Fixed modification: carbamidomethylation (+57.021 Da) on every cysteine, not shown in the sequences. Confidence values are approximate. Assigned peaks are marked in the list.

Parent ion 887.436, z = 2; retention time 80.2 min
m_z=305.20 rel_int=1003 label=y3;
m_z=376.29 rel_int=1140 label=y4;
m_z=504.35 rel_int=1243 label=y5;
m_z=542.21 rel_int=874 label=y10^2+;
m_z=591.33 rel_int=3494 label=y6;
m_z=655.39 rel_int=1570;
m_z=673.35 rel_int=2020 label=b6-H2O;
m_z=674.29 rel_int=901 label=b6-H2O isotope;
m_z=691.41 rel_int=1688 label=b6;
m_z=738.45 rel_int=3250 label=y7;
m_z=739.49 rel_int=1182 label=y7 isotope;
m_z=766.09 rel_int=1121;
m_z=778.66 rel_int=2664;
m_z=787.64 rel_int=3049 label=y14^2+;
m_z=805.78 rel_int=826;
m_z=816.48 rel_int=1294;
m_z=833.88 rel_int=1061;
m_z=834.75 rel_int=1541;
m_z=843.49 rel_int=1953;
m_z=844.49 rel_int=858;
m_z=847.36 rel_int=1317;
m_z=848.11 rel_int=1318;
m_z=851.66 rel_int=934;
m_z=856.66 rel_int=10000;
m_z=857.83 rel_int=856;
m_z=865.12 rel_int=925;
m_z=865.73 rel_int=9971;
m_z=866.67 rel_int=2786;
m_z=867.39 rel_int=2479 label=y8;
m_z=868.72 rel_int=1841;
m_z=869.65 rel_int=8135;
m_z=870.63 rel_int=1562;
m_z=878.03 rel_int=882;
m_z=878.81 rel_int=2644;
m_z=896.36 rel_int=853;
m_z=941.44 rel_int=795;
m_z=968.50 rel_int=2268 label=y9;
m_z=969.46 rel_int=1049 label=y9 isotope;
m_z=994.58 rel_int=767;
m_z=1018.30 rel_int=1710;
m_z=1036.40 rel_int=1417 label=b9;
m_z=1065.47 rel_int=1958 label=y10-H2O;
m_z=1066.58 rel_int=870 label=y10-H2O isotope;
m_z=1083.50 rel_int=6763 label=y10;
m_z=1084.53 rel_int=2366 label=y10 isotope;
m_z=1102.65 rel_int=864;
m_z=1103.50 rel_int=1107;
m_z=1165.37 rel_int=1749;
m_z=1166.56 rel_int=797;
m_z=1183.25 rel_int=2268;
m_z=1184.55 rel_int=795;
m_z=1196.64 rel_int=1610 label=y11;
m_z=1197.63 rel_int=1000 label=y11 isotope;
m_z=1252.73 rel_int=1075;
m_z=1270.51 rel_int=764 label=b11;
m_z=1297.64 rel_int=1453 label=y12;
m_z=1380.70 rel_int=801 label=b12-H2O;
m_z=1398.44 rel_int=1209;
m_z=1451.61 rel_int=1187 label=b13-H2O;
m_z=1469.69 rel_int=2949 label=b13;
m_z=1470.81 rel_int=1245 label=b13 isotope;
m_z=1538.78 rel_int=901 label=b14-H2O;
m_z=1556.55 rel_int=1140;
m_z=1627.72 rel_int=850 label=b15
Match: SIFETIDTEFSQASAK
Assignment confidence: 99%
Also possible: none close
Elemental formula: C78H120N18O29; Calculated mass: 1772.8469 Da; Backbone bonds with an ion: 12 of 15; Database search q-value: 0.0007; Protein match: Protein DOA1 (DOA1, P36037); Position in protein: 598-613; Observed mass: 1772.857 Da; Residues whose order the peaks leave open: S1-I2, F3-E4, S14-A15

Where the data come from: Species sampled: Saccharomyces cerevisiae. Sample conditions: run type: fraction series; material: mother cells; time: one synchronized cell cycle from virgin G1 cells; fraction: 2. The digestion used trypsin. The mass spectrometer was LTQ Orbitrap. Fragment m/z values are accurate only to about 0.5.